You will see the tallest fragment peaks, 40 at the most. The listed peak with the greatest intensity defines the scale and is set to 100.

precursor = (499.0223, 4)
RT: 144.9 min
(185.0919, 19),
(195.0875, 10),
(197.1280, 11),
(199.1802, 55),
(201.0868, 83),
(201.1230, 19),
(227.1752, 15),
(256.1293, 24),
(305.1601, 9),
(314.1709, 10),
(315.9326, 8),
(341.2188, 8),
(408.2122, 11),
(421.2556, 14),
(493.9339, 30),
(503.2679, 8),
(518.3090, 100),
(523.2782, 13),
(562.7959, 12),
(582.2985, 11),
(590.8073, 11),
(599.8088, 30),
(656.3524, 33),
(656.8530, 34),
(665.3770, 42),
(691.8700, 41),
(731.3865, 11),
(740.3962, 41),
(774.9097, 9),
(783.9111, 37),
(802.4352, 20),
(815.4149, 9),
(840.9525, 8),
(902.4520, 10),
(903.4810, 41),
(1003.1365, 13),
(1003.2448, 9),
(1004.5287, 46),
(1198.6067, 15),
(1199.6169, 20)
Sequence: AEIISPALGHTTHFPVFR
Estimated confidence: very high
Mods: none; Elemental formula: C93H141N25O24; Bonds covered: 13 of 17; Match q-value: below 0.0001
Matched peaks: 185.0919 [internal SP] | 195.0875 [internal GH] | 197.1280 [internal PV] | 199.1802 [internal II-CO] | 201.0868 [b2] | 201.1230 [internal IS] | 227.1752 [internal II] | 256.1293 [internal SPA] | 305.1601 [y2-NH3] | 314.1709 [b3] | 421.2556 [y3] | 493.9339 [y13³⁺] | 518.3090 [y4] | 590.8073 [y10-H2O²⁺] | 599.8088 [y10²⁺] | 656.3524 [y11²⁺] | 656.8530 [y11²⁺ 13C] | 665.3770 [y5] | 691.8700 [y12²⁺] | 731.3865 [y13-H2O²⁺] | 740.3962 [y13²⁺] | 774.9097 [y14-H2O²⁺] | 783.9111 [y14²⁺] | 802.4352 [y6] | 903.4810 [y7] | 1004.5287 [y8] | 1198.6067 [y10] | 1199.6169 [y10 13C]

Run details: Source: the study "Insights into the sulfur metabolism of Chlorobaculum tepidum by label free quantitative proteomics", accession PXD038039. Sample: Chlorobaculum tepidum TLS. Sample conditions: material: whole cell lysate; time: 40 hours post incubation. Proteins were cut into peptides with trypsin. The data were collected using HCD fragmentation.